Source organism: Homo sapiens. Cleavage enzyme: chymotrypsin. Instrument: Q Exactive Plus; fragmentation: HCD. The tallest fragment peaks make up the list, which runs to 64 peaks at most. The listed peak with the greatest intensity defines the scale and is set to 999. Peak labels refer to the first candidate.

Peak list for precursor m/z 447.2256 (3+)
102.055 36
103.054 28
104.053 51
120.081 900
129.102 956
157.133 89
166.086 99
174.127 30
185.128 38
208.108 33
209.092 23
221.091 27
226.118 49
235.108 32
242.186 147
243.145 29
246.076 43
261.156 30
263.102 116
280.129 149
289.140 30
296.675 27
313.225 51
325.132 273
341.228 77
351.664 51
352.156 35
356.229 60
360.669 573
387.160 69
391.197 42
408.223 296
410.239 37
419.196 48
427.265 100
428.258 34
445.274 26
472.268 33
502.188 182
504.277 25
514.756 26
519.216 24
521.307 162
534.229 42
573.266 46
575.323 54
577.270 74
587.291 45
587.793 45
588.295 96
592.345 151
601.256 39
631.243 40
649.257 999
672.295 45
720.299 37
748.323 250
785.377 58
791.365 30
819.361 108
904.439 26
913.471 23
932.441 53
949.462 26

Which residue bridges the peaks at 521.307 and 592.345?
It works out to 71.038, which fits alanine (A) (residue mass 71.037).

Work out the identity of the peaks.
- 166.09: y1 +F
- 280.13: y2 +N
- 408.22: y3 +K
- 521.31: y4 +L
- 261.16: y4^2
- 592.35: y5 +A
- 296.68: y5^2
- 263.10: b2 +FD
- 534.23: b4 +RD
- 649.26: b5 +D
- 325.13: b5^2
- 748.32: b6 +V
- 819.36: b7 +A
- 932.44: b8 +L
- 587.79: b10^2 +KN
- 391.20: y3-17
- 504.28: y4-17
- 575.32: y5-17
- 904.44: y8-17
- 631.24: b5-18
- 235.11: a2
- 791.37: a7
- 157.13: int AL-28
- 185.13: int AL
- 242.19: int LK
- 243.15: int KN
- 313.23: int ALK
- 356.23: int LKN
- 387.16: int DRD
- 427.27: int ALKN
- 502.19: int DRDD
- 120.08: immonium F

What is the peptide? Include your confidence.
FDRDDVALKNF, secure, 99%

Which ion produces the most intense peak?
Ion b5 is the peak at m/z 649.257: the first 5 residues (FDRDD), charge 1+.